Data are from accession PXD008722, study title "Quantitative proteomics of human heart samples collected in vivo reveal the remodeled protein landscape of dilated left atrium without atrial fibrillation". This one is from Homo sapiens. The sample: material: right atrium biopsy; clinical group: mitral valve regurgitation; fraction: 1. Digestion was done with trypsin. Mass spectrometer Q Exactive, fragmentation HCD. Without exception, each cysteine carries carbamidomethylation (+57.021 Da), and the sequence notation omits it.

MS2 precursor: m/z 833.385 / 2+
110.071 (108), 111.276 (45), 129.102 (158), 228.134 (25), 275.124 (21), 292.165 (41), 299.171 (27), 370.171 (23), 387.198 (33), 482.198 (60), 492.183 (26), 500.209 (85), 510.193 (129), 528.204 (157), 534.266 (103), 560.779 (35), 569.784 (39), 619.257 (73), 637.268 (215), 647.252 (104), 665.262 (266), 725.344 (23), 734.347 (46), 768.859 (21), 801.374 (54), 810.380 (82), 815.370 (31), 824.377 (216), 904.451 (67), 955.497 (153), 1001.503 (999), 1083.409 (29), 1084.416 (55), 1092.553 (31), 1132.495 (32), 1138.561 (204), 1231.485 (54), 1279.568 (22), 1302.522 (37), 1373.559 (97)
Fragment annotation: 1001.503 (y9); 665.262 (b6); 824.377 (precursor-H2O++); 637.268 (a6); 1138.561 (y10); 528.204 (b5); 510.193 (b5-H2O); 110.071 (Imm-H); 647.252 (b6-H2O); 534.266 (y4); 500.209 (a5); 904.451 (y8); 734.347 (y6); 569.784 (y10++); 560.779 (y10-H2O++); 387.198 (y3); 1132.495 (b11); 370.171 (y3-NH3); 725.344 (y13++); 1279.568 (b12); 275.124 (int(HH)); 768.859 (y14++)
Putative IDs: {"ESSSHHPGIAEFPS(fo)R": 0.85}
Mods: formylation on S14; Calculated monoisotopic mass: 1664.7543 Da; Matched intensity: 73%; Bond coverage: 8 of 14; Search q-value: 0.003; Source protein: Fibrinogen alpha chain (FGA, P02671); Protein positions: 559-573; Organism: Homo sapiens; Neutral mass: 1664.755 Da; Residues the ladder does not order: S3-H5, G8-I9, A10-E11, P13-R15